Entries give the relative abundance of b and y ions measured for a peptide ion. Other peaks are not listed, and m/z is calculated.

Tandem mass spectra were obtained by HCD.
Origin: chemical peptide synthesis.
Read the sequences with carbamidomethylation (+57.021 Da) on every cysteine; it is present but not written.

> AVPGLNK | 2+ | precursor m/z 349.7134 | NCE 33
147.113 31 y1
171.113 37 b2
216.134 3 y4²⁺
261.156 71 y2
264.661 96 y5²⁺
268.166 43 b3
374.240 20 y3
431.261 100 y4
528.314 90 y5

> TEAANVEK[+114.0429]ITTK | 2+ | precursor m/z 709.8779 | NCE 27
147.113 9 y1
231.098 78 b2
248.160 13 y2
302.135 66 b3
349.208 37 y3
373.172 22 b4
462.292 20 y4
466.774 2 y7²⁺
487.215 15 b5
523.796 12 y8²⁺
559.314 12 y9²⁺
586.283 19 b6
594.833 54 y10²⁺
659.354 7 y11²⁺
704.430 30 y5
715.326 5 b7
833.473 100 y6
932.541 52 y7
957.464 6 b8
1046.584 79 y8
1070.548 9 b9
1117.621 52 y9
1188.658 57 y10

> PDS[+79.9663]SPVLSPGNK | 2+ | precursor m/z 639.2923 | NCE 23
147.113 17 y1
213.087 21 b2
380.085 22 b3
415.230 97 y4
467.117 10 b4
502.262 100 y5
615.346 33 y6
663.239 18 b6
776.323 26 b7
811.467 99 y8
863.355 15 b8
898.499 19 y9
1065.498 16 y10
1180.525 9 y11

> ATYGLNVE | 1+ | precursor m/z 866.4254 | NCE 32
148.060 5 y1
173.092 14 b2
247.129 19 y2
336.155 7 b3
361.172 10 y3
393.177 100 b4
474.256 7 y4
506.261 25 b5
620.304 23 b6
694.341 4 y6
719.372 27 b7

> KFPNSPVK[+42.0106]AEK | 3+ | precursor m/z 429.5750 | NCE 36
147.113 34 y1
276.155 17 y2
347.193 49 y3
357.213 23 y6²⁺
373.223 9 b3
487.266 24 b4
517.298 100 y4
574.298 20 b5
616.366 44 y5
713.419 36 y6
770.420 3 b7
800.451 1 y7

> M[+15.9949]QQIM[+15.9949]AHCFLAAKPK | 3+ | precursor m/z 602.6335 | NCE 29
147.113 26 y1
244.166 100 y2
276.101 51 b2
372.261 11 y3
404.160 26 b3
436.691 11 b7²⁺
443.298 13 y4
467.763 6 y8²⁺
514.335 34 y5
516.707 11 b8²⁺
536.292 17 y9²⁺
571.811 30 y10²⁺
590.241 6 b9²⁺
627.419 23 y6
645.328 57 y11²⁺
646.783 4 b10²⁺
664.279 6 b5
682.301 4 b11²⁺
701.870 81 y12²⁺
765.900 72 y13²⁺
774.487 15 y7
781.867 9 b13²⁺
829.929 21 y14²⁺
934.518 23 y8